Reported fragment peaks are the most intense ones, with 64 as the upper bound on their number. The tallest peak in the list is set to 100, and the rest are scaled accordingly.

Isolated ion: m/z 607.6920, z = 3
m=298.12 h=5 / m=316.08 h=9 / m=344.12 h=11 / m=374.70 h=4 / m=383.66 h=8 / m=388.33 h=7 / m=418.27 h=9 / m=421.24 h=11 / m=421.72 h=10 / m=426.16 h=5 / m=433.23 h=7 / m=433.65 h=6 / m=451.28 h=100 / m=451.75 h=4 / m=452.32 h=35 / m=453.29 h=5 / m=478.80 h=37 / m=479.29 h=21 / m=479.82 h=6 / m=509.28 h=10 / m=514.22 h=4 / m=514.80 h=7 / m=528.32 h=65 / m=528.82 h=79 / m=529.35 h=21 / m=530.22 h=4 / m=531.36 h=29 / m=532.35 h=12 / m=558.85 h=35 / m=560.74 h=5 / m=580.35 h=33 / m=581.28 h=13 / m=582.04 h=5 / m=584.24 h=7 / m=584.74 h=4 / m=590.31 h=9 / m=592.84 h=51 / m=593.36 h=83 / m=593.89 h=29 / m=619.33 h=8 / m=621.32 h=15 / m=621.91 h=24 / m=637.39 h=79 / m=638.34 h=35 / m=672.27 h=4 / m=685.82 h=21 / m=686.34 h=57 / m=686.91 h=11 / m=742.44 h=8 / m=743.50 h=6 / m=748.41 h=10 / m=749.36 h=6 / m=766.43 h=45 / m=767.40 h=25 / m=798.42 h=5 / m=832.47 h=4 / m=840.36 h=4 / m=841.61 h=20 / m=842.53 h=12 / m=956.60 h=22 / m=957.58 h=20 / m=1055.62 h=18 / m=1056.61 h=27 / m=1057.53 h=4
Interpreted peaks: y1 at 451.28 | b7^2 at 528.82 | y3 at 637.39 | b10^2 at 686.34 | b8^2 at 592.84 | y4 at 766.43 | b6^2 at 478.80 | y3 iso1 at 638.34 | y2 at 580.35 | b2 at 531.36 | y4 iso1 at 767.40 | b6 at 956.60 | b5 at 841.61 | b7 at 1055.62 | b9^2 at 621.32 | y2 iso1 at 581.28 | b2 iso1 at 532.35 | b5 iso1 at 842.53 | b5^2 at 421.24 | y4-H2O at 748.41 | b1 at 418.27 | y4^2 at 383.66 | y3-H2O at 619.33 | b4 at 742.44
Candidate: (tmtpro)-ILPNVDVEGEK(tmtpro)
Match confidence: 99%
Monoisotopic mass: 1820.0541 Da
Precursor error: +0.1 ppm
Intensity explained: 57%
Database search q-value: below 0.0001
Source protein: Putative drug exporters of the RND superfamily (KY5_0283c, A0A291Q0P6)
Location: 705-715
Species: Streptomyces formicae
Neutral mass: 1820.054 Da

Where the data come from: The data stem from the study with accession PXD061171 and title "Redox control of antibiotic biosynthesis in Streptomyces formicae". Origin (species): Streptomyces formicae. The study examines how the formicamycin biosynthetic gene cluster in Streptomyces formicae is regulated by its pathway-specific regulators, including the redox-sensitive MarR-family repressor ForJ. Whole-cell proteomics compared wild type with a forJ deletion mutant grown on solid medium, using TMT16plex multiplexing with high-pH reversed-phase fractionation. Sample conditions: material: whole-cell biomass; medium: SFM agar; time: 5 days growth. Peptides were generated by digestion with trypsin. Fragmentation by CID; spectra measured on Orbitrap Eclipse. Low-resolution MS/MS; allow 0.5 m/z on fragment masses.